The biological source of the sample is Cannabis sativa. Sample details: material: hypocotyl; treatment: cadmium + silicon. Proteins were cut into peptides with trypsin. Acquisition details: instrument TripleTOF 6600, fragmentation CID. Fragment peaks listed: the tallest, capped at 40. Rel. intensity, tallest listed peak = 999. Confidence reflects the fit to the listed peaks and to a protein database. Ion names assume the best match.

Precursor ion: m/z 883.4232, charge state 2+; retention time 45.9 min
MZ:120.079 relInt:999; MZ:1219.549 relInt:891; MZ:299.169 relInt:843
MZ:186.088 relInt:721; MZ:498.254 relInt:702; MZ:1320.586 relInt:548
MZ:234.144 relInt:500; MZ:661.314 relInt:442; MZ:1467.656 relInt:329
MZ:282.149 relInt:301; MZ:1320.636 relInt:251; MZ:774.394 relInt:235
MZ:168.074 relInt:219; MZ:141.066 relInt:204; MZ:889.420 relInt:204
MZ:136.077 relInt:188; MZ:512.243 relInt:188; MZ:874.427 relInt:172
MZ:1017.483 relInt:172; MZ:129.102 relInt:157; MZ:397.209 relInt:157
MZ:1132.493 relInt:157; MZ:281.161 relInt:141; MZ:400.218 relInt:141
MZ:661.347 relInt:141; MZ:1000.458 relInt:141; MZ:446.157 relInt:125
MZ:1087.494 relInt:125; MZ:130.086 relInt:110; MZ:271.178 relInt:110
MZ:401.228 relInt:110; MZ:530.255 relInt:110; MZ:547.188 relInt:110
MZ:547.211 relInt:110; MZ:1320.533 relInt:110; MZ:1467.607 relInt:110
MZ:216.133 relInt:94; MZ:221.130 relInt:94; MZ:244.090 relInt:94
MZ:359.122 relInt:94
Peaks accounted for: 120.079: F immonium, 129.102: y1-H2O, 130.086: y1-NH3, 136.077: Y immonium, 168.074: b2-H2O, 186.088: b2, 216.133: y2-H2O, 234.144: y2, 244.090: internal DQ, 271.178: a3, 281.161: b3-H2O, 282.149: b3-NH3, 299.169: b3, 397.209: y3, 498.254: y4, 530.255: b5-NH3, 661.314: y5, 774.394: y6, 874.427: p-H2O 2+, 889.420: y7, 1000.458: y8-NH3, 1017.483: y8, 1087.494: b10-H2O, 1132.493: y9, 1219.549: y10, 1320.586: y11, 1467.656: y12
Interpretation: QGLFTSDQDLYTYSK, probability 99%
Error: +6.3 ppm | Explained intensity: 83% | Cleavages seen: 12 of 14 | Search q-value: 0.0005 | Residues whose order the peaks leave open: Q1-G2, S14-K15